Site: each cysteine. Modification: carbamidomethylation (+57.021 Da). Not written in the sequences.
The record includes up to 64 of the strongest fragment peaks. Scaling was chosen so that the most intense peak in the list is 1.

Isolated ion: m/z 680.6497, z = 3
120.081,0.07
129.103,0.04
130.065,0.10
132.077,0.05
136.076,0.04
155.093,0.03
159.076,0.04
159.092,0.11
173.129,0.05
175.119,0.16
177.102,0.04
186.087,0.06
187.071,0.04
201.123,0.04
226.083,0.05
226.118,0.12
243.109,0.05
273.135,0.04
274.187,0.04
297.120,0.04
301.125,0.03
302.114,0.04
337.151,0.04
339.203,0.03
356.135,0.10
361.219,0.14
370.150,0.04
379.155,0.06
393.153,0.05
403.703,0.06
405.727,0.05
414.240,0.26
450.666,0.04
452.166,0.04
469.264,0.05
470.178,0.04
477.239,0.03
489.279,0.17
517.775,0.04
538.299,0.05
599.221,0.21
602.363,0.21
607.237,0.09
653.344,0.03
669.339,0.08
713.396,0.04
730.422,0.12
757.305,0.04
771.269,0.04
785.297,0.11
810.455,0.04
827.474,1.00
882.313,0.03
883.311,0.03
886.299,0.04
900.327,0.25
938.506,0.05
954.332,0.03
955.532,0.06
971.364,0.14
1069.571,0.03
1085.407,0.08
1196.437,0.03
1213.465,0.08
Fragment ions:
ion	m/z
y1+ +R	175.119
y2+ +V	274.187
y3+ +S	361.219
y4+ +Q	489.279
y5+ +L	602.363
y6+ +Q	730.422
y7+ +P	827.474
y7++	414.240
y8+ +Q	955.532
y9+ +N	1069.571
b2+ +HW[+31.9898]	356.135
b3+ +N	470.178
b4+ +E	599.221
b5+ +W	785.297
b5++	393.153
b6+ +D	900.327
b6++	450.666
b7+ +A	971.364
b8+ +N	1085.407
b9+ +Q	1213.465
b9++	607.237
y6-NH3+	713.396
y7-NH3+	810.455
y7-NH3++	405.727
y8-NH3+	938.506
y8-H2O++	469.264
b3-H2O+	452.166
b6-H2O+	882.313
b7-NH3+	954.332
b9-NH3+	1196.437
a5+	757.305
internal DA-CO	159.076
internal AN	186.087
internal DA	187.071
internal QP	226.118
internal NQ	243.109
internal WD	302.114
internal PQL	339.203
imm W	159.092
b6-H2O+ isotope	883.311
Proposed peptides:
#1 HW[+31.9898]NEWDANQPQLQSVR	0.90
Mods: dioxidation on W2
Molecular formula: C88H126N28O29
Precursor error: +1.3 ppm
Intensity explained: 79%
Bonds covered: 14 of 15
Protein: Beta-crystallin B3 (CRYBB3, P19141)
Location: 180-195
Neutral mass: 2038.927 Da
Residues whose order the peaks leave open: H1-W2

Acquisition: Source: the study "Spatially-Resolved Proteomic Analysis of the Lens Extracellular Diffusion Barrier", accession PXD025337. The sample was sourced from Bos taurus. Sample details: material: lens cortex (laser capture microdissected). The proteins had been digested by trypsin. Spectra were acquired by HCD fragmentation; the instrument was Q Exactive Plus.